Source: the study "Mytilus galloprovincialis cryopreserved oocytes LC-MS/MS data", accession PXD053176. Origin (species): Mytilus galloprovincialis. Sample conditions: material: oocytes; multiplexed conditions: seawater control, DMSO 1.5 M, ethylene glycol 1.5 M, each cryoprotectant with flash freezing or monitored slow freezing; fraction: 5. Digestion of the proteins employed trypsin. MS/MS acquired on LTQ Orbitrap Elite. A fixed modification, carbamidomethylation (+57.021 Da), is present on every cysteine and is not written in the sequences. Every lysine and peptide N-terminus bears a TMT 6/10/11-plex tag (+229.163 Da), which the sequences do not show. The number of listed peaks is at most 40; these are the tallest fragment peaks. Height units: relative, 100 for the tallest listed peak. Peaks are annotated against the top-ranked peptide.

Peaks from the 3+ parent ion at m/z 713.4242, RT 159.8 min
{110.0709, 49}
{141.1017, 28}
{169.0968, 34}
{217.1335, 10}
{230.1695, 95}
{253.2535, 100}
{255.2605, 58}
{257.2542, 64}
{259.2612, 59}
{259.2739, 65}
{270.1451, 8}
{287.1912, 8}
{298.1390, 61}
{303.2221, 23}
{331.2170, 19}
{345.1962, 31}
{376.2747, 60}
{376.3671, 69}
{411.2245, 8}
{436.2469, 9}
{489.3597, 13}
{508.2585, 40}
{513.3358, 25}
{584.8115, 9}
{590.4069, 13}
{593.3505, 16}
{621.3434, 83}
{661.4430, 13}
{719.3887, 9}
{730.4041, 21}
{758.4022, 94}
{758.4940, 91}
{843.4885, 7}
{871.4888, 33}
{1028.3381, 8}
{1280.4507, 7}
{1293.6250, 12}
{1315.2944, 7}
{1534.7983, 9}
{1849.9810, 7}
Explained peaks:
376.2747	y1 +K
489.3597	y2 +L
590.4069	y3 +T
661.4430	y4 +A
758.4940	y5 +P
345.1962	b1 +N[Deamidated]
508.2585	b2 +Y
621.3434	b3 +L
758.4022	b4 +H
871.4888	b5 +L
436.2469	b5^2
584.8115	b8^2 +PAE
287.1912	y3-17^2
730.4041	b11-18^2
593.3505	a3
843.4885	a5
141.1017	int. PA-28
169.0968	int. PA
270.1451	int. PAT
298.1390	int. PAE
411.2245	int. LPAE
110.0709	imm(H)
230.1695	tag ion
Possible peptides:
1. N[Deamidated]YLHLPAEIVPATLK [0.99]
Elemental formula: C95[13C]8H166N20[15N]2O26
Theoretical neutral mass: 2137.2553 Da
Error: -2.1 ppm
Backbone bonds with an ion: 11 of 14
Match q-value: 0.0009
Neutral mass: 2137.251 Da